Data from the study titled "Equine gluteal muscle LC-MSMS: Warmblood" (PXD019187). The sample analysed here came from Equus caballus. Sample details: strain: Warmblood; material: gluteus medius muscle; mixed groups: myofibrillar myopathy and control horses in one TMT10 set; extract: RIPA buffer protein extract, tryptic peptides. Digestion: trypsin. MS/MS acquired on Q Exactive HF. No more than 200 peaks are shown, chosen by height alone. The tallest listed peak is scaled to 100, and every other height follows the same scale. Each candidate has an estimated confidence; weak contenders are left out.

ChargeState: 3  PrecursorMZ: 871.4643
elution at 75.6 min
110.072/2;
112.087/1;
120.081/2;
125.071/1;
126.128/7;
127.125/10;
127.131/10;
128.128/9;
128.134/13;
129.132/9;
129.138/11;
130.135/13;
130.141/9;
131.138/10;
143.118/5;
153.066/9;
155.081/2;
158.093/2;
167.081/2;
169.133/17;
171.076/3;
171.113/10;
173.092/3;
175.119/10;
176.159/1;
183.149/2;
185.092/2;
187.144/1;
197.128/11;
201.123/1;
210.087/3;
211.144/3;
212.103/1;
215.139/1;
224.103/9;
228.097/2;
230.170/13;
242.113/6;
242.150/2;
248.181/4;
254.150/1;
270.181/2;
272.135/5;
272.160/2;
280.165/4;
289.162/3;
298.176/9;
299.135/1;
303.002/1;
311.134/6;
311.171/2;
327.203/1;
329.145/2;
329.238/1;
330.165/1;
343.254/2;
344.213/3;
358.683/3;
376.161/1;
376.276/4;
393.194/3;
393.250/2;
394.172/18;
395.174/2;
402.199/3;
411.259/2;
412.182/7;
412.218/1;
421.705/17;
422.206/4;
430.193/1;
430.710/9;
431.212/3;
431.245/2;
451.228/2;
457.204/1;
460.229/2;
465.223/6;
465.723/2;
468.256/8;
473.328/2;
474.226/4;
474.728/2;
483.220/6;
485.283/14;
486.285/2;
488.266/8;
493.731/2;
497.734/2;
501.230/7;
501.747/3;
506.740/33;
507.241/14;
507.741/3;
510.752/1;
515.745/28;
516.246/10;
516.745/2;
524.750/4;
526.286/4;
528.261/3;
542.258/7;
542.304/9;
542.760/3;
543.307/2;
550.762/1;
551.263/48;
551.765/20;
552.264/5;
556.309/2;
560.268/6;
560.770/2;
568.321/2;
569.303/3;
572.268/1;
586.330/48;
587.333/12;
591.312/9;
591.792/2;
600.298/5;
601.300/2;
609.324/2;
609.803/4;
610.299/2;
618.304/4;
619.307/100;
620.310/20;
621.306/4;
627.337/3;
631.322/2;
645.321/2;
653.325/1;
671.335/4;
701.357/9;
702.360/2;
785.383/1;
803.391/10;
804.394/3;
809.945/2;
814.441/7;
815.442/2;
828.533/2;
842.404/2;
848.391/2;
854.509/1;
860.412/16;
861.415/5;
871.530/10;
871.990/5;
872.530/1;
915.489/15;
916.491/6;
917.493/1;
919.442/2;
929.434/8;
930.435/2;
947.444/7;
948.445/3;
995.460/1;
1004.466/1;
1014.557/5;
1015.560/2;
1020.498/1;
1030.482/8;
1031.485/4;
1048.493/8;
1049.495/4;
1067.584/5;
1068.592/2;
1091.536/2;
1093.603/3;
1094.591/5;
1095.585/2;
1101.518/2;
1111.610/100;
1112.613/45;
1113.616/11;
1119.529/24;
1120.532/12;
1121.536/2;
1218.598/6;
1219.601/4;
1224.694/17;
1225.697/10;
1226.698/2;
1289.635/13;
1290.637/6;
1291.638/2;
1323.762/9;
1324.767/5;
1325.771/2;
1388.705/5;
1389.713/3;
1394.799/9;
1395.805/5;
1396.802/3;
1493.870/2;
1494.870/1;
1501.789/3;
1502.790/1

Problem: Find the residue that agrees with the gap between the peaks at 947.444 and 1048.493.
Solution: Gap: 101.049 | Match: threonine (T) | Residue mass: 101.048

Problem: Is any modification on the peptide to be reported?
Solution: Yes, this peptide carries a TMT 6/10/11-plex tag on the N-terminus.

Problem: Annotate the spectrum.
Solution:
112.087 immonium R-NH3
126.128 reporter ion
127.125 reporter ion
127.131 reporter ion
128.128 reporter ion
128.134 reporter ion
129.132 reporter ion
129.138 reporter ion
130.135 reporter ion
130.141 reporter ion
131.138 reporter ion
143.118 internal-AV-CO
155.081 internal-TA-H2O
158.093 y1-NH3
167.081 internal-PS-H2O
169.133 internal-PV-CO
171.113 internal-AV
173.092 internal-TA
175.119 y1
183.149 internal-LP-CO
185.092 internal-PS
187.144 internal-TL-CO
197.128 internal-PV
201.123 internal-VT
211.144 internal-LP
215.139 internal-TL
224.103 internal-PSG-H2O
230.170 whole tag
242.113 internal-PSG
242.150 internal-AVA
254.150 internal-TAV-H2O
270.181 internal-VAV
272.135 y2-NH3
272.160 internal-TAV
280.165 internal-PVT-H2O
289.162 y2
298.176 internal-PVT
311.171 internal-PVN
329.145 internal-PSGS
330.165 internal-TLD
344.213 b1
411.259 internal-LPVT
412.218 internal-TPVN
430.193 internal-PSGST
431.212 internal-TLDT
431.245 b2
468.256 y4-NH3
485.283 y4
486.285 y4 isotope
488.266 b3
501.230 internal-PSGSTA
526.286 internal-PVTLD
556.309 y10(2+)
568.321 y5-H2O
569.303 y5-NH3
586.330 y5
587.333 y5 isotope
591.312 a4
619.307 b4
620.310 b4 isotope
621.306 b4 2nd isotope
627.337 internal-PVTLDT
701.357 y6
702.360 y6 isotope
785.383 b6-H2O
803.391 b6
804.394 b6 isotope
814.441 y7
815.442 y7 isotope
842.404 b7-H2O
860.412 b7
861.415 b7 isotope
915.489 y8
916.491 y8 isotope
917.493 y8 2nd isotope
919.442 a8
929.434 b8-H2O
930.435 b8-H2O isotope
947.444 b8
948.445 b8 isotope
1014.557 y9
1015.560 y9 isotope
1020.498 a9
1030.482 b9-H2O
1031.485 b9-H2O isotope
1048.493 b9
1049.495 b9 isotope
1091.536 a10
1093.603 y10-H2O
1094.591 y10-NH3
1095.585 y10-NH3 isotope
1101.518 b10-H2O
1111.610 y10
1112.613 y10 isotope
1113.616 y10 2nd isotope
1119.529 b10
1120.532 b10 isotope
1121.536 b10 2nd isotope
1218.598 b11
1219.601 b11 isotope
1224.694 y11
1225.697 y11 isotope
1226.698 y11 2nd isotope
1289.635 b12
1290.637 b12 isotope
1291.638 b12 2nd isotope
1323.762 y12
1324.767 y12 isotope
1325.771 y12 2nd isotope
1388.705 b13
1389.713 b13 isotope
1394.799 y13
1395.805 y13 isotope
1396.802 y13 2nd isotope
1493.870 y14
1494.870 y14 isotope
1501.789 b14
1502.790 b14 isotope

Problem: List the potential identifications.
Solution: (+229.16)-NSGMPSGSTAVAVLPVTLDTPVNR, probability 99%